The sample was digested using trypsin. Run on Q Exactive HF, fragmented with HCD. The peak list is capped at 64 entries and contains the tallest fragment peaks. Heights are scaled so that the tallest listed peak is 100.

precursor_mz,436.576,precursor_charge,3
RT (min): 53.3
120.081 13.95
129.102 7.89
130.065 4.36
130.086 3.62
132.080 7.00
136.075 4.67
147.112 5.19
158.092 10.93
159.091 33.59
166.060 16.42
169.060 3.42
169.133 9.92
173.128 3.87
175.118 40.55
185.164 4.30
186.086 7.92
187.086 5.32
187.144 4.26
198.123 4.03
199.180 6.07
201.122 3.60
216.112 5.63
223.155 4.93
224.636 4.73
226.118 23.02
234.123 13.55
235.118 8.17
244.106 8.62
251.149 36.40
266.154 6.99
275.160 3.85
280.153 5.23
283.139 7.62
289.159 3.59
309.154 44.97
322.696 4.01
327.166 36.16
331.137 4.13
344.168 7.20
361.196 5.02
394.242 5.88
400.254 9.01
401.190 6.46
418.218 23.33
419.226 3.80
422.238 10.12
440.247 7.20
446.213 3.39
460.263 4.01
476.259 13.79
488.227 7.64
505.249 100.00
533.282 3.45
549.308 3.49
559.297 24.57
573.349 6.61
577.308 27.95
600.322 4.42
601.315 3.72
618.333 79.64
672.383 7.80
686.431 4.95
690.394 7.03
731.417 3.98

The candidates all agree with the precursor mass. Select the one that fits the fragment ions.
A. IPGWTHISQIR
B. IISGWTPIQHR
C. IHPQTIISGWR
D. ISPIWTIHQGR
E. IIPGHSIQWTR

Select C (IHPQTIISGWR).

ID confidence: almost certain
Matched peaks: 175.118 y1, 361.196 y2, 418.218 y3, 505.249 y4, 618.333 y5, 731.417 y6, 251.149 b2, 476.259 b4, 577.308 b5, 289.159 b5(2+), 690.394 b6, 158.092 y1-NH3, 344.168 y2-NH3, 401.190 y3-NH3, 488.227 y4-NH3, 600.322 y5-H2O, 559.297 b5-H2O, 280.153 b5-H2O(2+), 672.383 b6-H2O, 223.155 a2, 549.308 a5, 173.128 internal IS-CO, 198.123 internal PQ-CO, 201.122 internal IS, 216.112 internal GW-CO, 226.118 internal PQ, 235.118 internal HP, 244.106 internal GW, 309.154 internal PQT-H2O, 327.166 internal PQT, 331.137 internal SGW, 440.247 internal PQTI, 159.091 imm W